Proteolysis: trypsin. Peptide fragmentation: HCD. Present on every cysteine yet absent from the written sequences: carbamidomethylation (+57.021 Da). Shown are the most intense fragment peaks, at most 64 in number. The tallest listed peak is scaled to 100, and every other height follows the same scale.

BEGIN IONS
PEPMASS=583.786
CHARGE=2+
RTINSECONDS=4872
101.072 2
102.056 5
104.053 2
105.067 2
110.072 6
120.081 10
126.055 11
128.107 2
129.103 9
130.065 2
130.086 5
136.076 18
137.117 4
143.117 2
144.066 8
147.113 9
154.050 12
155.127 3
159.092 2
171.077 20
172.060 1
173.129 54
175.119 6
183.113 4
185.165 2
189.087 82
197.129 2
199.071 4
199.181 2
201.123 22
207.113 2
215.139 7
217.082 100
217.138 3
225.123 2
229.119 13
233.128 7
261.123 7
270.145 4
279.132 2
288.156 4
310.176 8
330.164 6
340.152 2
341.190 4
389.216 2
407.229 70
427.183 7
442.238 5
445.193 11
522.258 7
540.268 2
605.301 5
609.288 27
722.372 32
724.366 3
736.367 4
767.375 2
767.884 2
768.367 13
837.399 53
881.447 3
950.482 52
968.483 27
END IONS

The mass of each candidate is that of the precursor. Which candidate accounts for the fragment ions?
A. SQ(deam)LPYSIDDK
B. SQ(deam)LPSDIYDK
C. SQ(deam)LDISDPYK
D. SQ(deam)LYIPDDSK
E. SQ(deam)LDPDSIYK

C: SQ(deam)LDISDPYK.

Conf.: high
Peak assignments: y1-H2O at 129.103, y1-NH3 at 130.086, Imm-Y at 136.076, y1 at 147.113, internal IS-CO at 173.129, internal IS-H2O at 183.113, a2 at 189.087, b2-H2O at 199.071, internal IS at 201.123, b2 at 217.082, internal LD at 229.119, internal PY-CO at 233.128, internal PY at 261.123, y2 at 310.176, b3 at 330.164, y3-H2O at 389.216, y3 at 407.229, b4-H2O at 427.183, b4 at 445.193, y4 at 522.258, y9++ at 540.268, y5 at 609.288, y6 at 722.372, y7 at 837.399, y8 at 950.482